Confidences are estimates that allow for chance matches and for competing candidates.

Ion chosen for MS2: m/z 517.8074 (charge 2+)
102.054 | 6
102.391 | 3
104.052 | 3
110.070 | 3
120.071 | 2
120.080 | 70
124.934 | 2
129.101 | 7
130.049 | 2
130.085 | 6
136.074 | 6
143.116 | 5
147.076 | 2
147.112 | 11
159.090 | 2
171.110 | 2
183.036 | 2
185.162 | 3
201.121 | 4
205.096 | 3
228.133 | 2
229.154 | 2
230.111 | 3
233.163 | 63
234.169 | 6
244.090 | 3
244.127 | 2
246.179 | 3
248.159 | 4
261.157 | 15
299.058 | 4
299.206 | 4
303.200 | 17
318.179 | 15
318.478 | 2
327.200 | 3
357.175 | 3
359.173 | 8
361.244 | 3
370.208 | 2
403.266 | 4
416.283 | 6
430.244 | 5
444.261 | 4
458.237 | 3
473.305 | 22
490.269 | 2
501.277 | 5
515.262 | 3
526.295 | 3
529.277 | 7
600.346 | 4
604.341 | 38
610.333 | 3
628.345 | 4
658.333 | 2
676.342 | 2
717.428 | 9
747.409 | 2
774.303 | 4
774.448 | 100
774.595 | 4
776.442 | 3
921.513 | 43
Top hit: IFGIMGLGVK
Chance of being right: 99%
Formula: C49H83N11O11S | Precursor mass error: +0.8 ppm | Matched intensity: 76% | Backbone bonds with an ion: 9 of 9 | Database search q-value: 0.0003 | Protein: HPr family phosphocarrier protein (GXM18_13170, A0ABX6J8F5) | Residues: 47-56 | Neutral mass: 1033.600 Da
Peak labels: 104.05 = M immonium, 120.08 = F immonium, 129.10 = y1-H2O, 130.09 = y1-NH3, 143.12 = internal GI-CO, 147.11 = y1, 171.11 = internal GI, 205.10 = internal FG, 228.13 = internal GLG, 229.15 = y2-NH3, 233.16 = a2, 246.18 = y2, 261.16 = b2, 303.20 = y3, 318.18 = b3, 327.20 = internal GLGV, 359.17 = internal GIMG, 416.28 = y4, 473.31 = y5, 604.34 = y6, 717.43 = y7, 774.45 = y8, 921.51 = y9

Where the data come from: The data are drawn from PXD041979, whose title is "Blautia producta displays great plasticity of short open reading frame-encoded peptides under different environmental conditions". Organism of origin: Blautia producta ATCC 27340 = DSM 2950. Sample conditions: strain: DSM 2950; genome: CP039126; material: cells; time: exponential phase; medium: YCFA; extract: low-molecular-weight fraction, basic depletion (ACN/TEAB). The peptides result from digestion with trypsin. Fragmentation method: HCD.